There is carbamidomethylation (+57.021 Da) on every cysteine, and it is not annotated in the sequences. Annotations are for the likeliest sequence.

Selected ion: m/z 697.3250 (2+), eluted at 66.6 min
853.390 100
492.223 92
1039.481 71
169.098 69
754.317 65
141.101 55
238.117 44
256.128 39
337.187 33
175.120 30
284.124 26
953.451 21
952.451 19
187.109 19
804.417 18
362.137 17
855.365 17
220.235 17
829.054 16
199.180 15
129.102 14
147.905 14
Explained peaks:
853.390 → y7
492.223 → y4
1039.481 → y9
169.098 → int PA
754.317 → y6
141.101 → int PA-CO
256.128 → a3
175.120 → y1
284.124 → b3
953.451 → y8 13C
952.451 → y8
187.109 → int SV
Peptide call: ADPASVVFDGMER (confidence 0.99)
Matched intensity: 75% | Source protein: Signal recognition particle receptor FtsY (ftsY, A0A0H2UQF6) | Species: Streptococcus pneumoniae | Order not shown by the fragments: A1-P3, F8-D9, G10-E12

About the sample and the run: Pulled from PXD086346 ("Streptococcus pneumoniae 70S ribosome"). Organism(s): Streptococcus pneumoniae TIGR4. Experimental condition: strain: TIGR4; material: purified 70S ribosome; extract: in-gel trypsin digest, three gel slices. Enzymatic digestion was performed using trypsin. Spectrometer: Q Exactive HF.